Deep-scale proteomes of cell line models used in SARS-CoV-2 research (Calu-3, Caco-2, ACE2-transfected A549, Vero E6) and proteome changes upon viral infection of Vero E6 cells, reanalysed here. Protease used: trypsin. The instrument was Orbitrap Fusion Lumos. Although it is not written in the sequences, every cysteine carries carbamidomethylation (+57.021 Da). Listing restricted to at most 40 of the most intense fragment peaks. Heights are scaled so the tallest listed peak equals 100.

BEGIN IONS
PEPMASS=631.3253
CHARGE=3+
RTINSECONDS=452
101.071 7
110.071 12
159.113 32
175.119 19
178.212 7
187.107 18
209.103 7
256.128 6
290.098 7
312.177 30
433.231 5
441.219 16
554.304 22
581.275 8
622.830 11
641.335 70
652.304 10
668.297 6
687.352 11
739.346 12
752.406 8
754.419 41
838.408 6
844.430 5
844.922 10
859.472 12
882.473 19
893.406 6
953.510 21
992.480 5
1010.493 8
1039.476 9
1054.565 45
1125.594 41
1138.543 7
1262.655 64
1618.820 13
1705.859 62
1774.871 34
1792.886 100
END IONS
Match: VSSDLQHATAQLSLEHR
Assignment confidence: 0.99
Molecular formula: C79H130N26O28
Theoretical neutral mass: 1890.9548 Da
Explained intensity: 92%
Measured neutral mass: 1890.954 Da
Matched peaks: 101.071 = Q immonium | 110.071 = H immonium | 159.113 = a2+ | 175.119 = y1+ | 187.107 = b2+ | 209.103 = internal-HA | 256.128 = b3-H2O+ | 290.098 = internal-SSD | 312.177 = y2+ | 433.231 = y7-NH3++ | 441.219 = y3+ | 554.304 = y4+ | 622.830 = y11-H2O++ | 641.335 = y5+ | 687.352 = y12-NH3++ | 752.406 = y13++ | 754.419 = y6+ | 838.408 = b8+ | 844.430 = y15-H2O++ | 844.922 = y15-NH3++ | 882.473 = y7+ | 953.510 = y8+ | 992.480 = b10-H2O+ | 1010.493 = b10+ | 1054.565 = y9+ | 1125.594 = y10+ | 1138.543 = b11+ | 1262.655 = y11+ | 1618.820 = y14+ | 1705.859 = y15+ | 1774.871 = y16-H2O+ | 1792.886 = y16+